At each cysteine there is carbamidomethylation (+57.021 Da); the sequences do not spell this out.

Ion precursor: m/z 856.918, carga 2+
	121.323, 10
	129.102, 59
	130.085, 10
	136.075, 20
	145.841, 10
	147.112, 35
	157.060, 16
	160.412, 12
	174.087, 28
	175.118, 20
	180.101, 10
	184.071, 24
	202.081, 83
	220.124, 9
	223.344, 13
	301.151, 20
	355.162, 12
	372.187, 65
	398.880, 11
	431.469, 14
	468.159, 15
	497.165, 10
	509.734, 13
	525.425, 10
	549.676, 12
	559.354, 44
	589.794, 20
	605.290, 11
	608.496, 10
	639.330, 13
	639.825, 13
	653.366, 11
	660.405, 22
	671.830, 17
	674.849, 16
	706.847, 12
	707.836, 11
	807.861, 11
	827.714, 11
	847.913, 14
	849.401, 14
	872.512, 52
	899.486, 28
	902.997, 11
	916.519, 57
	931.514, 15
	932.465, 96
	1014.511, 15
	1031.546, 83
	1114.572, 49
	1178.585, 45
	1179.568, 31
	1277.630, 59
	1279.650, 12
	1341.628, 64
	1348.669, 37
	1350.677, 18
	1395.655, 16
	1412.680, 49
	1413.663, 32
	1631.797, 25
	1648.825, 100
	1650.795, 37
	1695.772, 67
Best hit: NSVAYM(+15.99)DQQTGNLKK
Confidence in the match: very high
Modifications: oxidation on M6
Calculated monoisotopic mass: 1711.8199 Da
Intensity explained: 48%
Cleavages seen: 9 of 14
Source protein: Collagen alpha-1(I) chain (COL1A1, P02452)
Observed mass: 1711.821 Da
Interpreted peaks: b2 (202.081), y9 (1031.546), b4 (372.187), y11 (1341.628), y1-H2O (129.102), y8 (916.519), y12 (1412.680), y10 (1178.585), y5 (559.354), y1 (147.112), a2 (174.087), y8-NH3 (899.486), b2-H2O (184.071), y6 (660.405), b3 (301.151), y10^2 (589.794), imm. Y (136.075), y12-NH3 (1395.655), y12-CH4SO^2 (674.849), y9-NH3 (1014.511), precursor-H2O^2 (847.913), y12^2 (706.847), b4-NH3 (355.162), y1-NH3 (130.085), int(AYM(+15.99)D) (497.165)

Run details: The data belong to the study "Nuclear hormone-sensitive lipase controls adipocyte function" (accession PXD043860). The sample was prepared from Homo sapiens. Digestion was done with trypsin. The experiment used Q Exactive as its mass spectrometer. Where isotope peaks gave a fragment's charge, it was converted to its singly charged m/z.